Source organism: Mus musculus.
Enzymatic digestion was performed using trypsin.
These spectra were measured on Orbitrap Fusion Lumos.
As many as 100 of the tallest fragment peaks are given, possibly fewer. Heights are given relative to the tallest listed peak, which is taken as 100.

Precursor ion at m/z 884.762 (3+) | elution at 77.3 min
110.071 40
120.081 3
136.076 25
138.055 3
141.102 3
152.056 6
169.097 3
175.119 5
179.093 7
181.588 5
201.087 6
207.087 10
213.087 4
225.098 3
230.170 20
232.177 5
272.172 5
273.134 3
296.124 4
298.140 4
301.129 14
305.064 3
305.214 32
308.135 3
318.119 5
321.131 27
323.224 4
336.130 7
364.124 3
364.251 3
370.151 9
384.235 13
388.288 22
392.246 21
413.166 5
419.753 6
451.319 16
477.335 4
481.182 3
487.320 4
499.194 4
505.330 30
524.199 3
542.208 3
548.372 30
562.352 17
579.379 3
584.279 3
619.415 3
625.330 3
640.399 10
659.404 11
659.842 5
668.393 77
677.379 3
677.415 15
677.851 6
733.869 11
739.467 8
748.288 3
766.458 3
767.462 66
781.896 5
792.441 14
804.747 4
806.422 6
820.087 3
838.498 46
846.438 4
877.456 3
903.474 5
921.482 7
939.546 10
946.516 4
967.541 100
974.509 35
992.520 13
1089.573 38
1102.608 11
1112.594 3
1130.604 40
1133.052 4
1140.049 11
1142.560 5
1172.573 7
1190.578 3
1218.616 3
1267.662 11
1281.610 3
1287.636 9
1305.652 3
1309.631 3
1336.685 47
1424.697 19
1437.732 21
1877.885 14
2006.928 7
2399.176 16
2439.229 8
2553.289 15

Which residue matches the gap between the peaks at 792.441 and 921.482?
The gap comes to 129.041. The residue that fits is glutamate (E), residue mass 129.043.

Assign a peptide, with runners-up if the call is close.
- (+304.21)-SLYVAEYHS(+79.97)EPAEDEK(+304.21)P (99%)

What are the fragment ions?
548.372 is y2, 677.415 is y3, 792.441 is y4, 921.482 is y5, 992.520 is y6, 1089.573 is y7, 1218.616 is y8, 392.246 is b1, 505.330 is b2, 668.393 is b3, 767.462 is b4, 838.498 is b5, 967.541 is b6, 1130.604 is b7, 1267.662 is b8, 659.404 is y3-H2O, 903.474 is y5-H2O, 974.509 is y6-H2O, 1287.636 is y9-H3PO4, 1424.697 is y10-H3PO4, 487.320 is b2-H2O, 1112.594 is b7-H2O, 625.330 is b8-H2O++, 1336.685 is b9-H3PO4, 781.896 is b11-H3PO4++, 1877.885 is b14-H3PO4, 2006.928 is b15-H3PO4, 2439.229 is b16-H3PO4, 364.251 is a1, 477.335 is a2, 640.399 is a3, 739.467 is a4, 939.546 is a6, 1102.608 is a7, 141.102 is internal-PA-CO, 169.097 is internal-PA, 201.087 is internal-AE, 273.134 is internal-YH-CO, 298.140 is internal-EPA, 301.129 is internal-YH, 305.064 is internal-HS(+79.97), 413.166 is internal-PAED, 542.208 is internal-PAEDE, 562.352 is internal-EK(+304.21), 677.379 is internal-DEK(+304.21), 806.422 is internal-EDEK(+304.21), 110.071 is immonium H, 136.076 is immonium Y, 305.214 is cleaved tag